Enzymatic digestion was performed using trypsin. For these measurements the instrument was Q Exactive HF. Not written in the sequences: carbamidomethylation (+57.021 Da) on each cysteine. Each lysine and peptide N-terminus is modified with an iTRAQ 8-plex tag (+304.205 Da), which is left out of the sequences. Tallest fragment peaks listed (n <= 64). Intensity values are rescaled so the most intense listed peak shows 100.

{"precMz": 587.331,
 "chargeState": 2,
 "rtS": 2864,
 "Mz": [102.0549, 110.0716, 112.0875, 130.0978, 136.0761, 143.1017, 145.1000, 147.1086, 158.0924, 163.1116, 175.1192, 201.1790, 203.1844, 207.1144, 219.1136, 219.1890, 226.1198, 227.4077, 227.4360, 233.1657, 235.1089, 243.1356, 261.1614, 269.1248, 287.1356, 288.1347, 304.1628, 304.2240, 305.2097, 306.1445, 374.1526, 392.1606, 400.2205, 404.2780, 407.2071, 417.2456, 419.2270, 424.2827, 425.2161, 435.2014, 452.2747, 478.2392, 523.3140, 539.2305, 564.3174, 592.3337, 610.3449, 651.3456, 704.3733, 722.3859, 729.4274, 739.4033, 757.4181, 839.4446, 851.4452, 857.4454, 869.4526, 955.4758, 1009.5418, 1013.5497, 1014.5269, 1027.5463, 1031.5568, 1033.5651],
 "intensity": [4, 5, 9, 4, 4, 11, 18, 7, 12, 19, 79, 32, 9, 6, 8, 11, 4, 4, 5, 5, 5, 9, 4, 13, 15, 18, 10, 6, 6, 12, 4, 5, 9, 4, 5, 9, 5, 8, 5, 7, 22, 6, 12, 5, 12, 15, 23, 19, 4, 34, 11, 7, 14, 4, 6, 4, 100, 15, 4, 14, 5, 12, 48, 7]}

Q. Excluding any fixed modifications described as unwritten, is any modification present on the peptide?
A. No modifications to list.

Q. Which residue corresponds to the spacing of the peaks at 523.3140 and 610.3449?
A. Here the gap is 87.0309, a match for serine (S) with its residue mass of 87.0320.

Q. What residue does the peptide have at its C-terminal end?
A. Arginine, symbol R.

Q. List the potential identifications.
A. FASFIER
Match probability: 0.99

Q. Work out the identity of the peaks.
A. immonium E at 102.0549 | immonium R-NH3 at 112.0875 | y1-NH3 at 158.0924 | y1 at 175.1192 | y2-NH3 at 287.1356 | ASF-H2O internal at 288.1347 | y2 at 304.1628 | tag ion at 305.2097 | ASF internal at 306.1445 | y3-NH3 at 400.2205 | y3 at 417.2456 | ASFI internal at 419.2270 | a1 at 424.2827 | b1 at 452.2747 | b2 at 523.3140 | y4 at 564.3174 | b3-H2O at 592.3337 | b3 at 610.3449 | y5 at 651.3456 | y6-H2O at 704.3733 | y6 at 722.3859 | a4 at 729.4274 | b4-H2O at 739.4033 | b4 at 757.4181

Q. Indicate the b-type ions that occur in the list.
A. b1, b2, b3 and b4.

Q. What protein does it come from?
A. Neurofilament light polypeptide (NEFL, A0A452EA90), residues 101 to 107; it is shared, with other genes numbering 2.

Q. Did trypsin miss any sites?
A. None were missed.

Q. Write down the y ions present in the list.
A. y1, y2, y3, y4, y5 and y6.